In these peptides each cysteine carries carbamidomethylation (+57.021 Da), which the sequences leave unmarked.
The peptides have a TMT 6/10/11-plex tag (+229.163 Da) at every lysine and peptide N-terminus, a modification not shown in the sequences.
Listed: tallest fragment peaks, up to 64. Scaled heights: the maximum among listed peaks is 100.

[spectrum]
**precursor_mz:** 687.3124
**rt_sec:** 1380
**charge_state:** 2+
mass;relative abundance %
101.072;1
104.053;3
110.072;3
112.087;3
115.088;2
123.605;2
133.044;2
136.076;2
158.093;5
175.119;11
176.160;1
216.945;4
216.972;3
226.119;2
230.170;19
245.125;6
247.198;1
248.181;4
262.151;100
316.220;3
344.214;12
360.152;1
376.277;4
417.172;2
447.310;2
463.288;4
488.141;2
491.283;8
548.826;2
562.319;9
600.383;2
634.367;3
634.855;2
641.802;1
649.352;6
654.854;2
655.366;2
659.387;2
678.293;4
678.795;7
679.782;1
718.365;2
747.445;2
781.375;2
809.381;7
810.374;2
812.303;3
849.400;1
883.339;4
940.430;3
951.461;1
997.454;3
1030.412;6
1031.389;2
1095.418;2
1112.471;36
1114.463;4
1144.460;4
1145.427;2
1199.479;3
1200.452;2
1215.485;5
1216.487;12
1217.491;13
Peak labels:
175.119 y1
262.151 y2
812.303 y7
883.339 y8
1030.412 y9
344.214 b1
491.283 b2
562.319 b3
649.352 b4
809.381 b5
940.430 b6
1112.471 b8
158.093 y1-NH3
245.125 y2-NH3
360.152 y3-NH3
417.172 y4-NH3
316.220 a1
463.288 a2
678.795 precursor-NH3²⁺
104.053 M immonium
112.087 R-NH3 immonium
133.044 C(cam) immonium
230.170 intact tag
Interpretation: NFASCMGDSR - very strong
Mods: only the fixed ones | Monoisotopic mass: 1372.6067 Da | Matched intensity: 69% | Backbone bonds with an ion: 8 of 9 | Protein match: Influenza virus NS1A binding protein (Predicted), isoform CRA_b (Ivns1abp, A6ICS0) | Location: 139-148 | Organism: Rattus norvegicus | Precursor neutral mass: 1372.610 Da | Order not shown by the fragments: G7-D8

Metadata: The specimen is from Rattus norvegicus. Conditions of this sample: material: adenohypophysis; multiplexed conditions: negative control and GnRH (gonadorelin) treated. enzyme=trypsin. Peptides were fragmented with HCD and the spectra were recorded on Q Exactive HF.